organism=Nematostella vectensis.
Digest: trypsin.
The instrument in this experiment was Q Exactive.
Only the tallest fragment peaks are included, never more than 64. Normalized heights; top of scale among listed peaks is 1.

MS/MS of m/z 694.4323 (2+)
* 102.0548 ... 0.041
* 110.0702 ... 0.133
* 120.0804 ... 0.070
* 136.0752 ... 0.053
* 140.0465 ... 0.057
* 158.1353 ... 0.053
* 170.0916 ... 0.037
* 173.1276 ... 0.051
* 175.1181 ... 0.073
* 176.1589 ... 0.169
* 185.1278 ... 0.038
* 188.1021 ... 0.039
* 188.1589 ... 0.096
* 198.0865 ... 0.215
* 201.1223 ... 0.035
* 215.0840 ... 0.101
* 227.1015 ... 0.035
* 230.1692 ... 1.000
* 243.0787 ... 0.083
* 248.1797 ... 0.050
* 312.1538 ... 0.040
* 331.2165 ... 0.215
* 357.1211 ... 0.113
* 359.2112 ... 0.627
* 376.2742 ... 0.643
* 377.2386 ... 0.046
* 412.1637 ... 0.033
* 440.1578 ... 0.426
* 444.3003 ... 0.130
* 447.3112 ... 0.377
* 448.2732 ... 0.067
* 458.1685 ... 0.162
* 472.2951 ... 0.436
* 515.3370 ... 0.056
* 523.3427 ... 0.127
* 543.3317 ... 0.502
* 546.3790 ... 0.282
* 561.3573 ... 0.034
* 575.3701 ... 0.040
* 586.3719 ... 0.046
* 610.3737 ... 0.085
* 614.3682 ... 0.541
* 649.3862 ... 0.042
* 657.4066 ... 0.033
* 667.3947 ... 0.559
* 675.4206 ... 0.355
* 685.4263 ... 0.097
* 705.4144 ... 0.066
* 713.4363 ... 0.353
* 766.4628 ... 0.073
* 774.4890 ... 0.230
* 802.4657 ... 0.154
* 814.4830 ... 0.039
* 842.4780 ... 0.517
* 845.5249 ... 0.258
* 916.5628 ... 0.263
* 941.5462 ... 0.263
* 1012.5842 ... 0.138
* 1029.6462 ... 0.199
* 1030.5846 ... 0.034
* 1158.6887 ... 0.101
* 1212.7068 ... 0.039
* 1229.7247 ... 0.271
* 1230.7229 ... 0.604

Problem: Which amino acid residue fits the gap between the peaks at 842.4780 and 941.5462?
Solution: Peak-to-peak difference 99.0682; matches valine (V), residue mass 99.0684.

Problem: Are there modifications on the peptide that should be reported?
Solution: Yes, this peptide has a TMT 6/10/11-plex tag on the N-terminus and a TMT 6/10/11-plex tag on K9.

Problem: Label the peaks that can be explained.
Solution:
tag ion: 230.17
y1: 376.27
b1: 359.21
b4: 614.37
b6: 842.48
b3: 543.33
b2: 472.30
y2: 447.31
y4: 675.42
b5: 713.44
y3: 546.38
y7: 916.56
b7: 941.55
y6: 845.52
y5: 774.49
a1: 331.22
y8: 1029.65
b8: 1012.58
a2: 444.30
prec-H2O++: 685.43
a4: 586.37
imm(E): 102.05
a6: 814.48
internal LA: 185.13
y4-H2O: 657.41

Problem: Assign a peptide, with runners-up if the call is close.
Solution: (+229.16)-ELAAVEVAK(+229.16), high, 99%

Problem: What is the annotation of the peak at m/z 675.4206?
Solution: The identity of the m/z 675.4206 peak is y4: the last 4 residues (EVAK), charge 1+.

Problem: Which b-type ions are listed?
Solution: b1, b2, b3, b4, b5, b6, b7 and b8.